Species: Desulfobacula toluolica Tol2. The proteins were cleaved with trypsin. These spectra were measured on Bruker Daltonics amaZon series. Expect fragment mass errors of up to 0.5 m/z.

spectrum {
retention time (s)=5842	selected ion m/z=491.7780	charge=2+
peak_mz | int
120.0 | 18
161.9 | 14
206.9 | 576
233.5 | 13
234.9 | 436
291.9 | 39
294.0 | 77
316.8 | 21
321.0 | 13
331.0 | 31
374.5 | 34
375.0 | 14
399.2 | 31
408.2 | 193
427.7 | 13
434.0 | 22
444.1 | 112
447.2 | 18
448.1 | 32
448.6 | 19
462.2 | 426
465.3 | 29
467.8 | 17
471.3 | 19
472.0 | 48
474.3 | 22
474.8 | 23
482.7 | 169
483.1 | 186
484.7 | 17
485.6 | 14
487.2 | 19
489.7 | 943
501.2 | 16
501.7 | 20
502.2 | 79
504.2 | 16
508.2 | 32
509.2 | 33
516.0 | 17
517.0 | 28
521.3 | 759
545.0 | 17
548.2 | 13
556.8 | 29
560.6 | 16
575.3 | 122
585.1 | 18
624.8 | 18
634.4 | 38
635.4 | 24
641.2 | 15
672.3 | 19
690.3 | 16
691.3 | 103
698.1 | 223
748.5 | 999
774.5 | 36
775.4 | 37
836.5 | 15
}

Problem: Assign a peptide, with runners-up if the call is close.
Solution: SFGGIINFK
Match confidence: very high
Close rivals: none found

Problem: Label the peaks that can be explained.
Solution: 294.0 = y2+, 408.2 = y3+, 444.1 = b5-H2O+, 448.1 = y8++, 462.2 = b5+, 482.7 = precursor-H2O++, 521.3 = y4+, 575.3 = b6+, 634.4 = y5+, 691.3 = y6+, 748.5 = y7+

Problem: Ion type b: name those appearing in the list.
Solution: b5 and b6.

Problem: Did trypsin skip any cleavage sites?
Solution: The peptide contains none.

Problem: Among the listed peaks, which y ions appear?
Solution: y2, y3, y4, y5, y6, y7 and y8.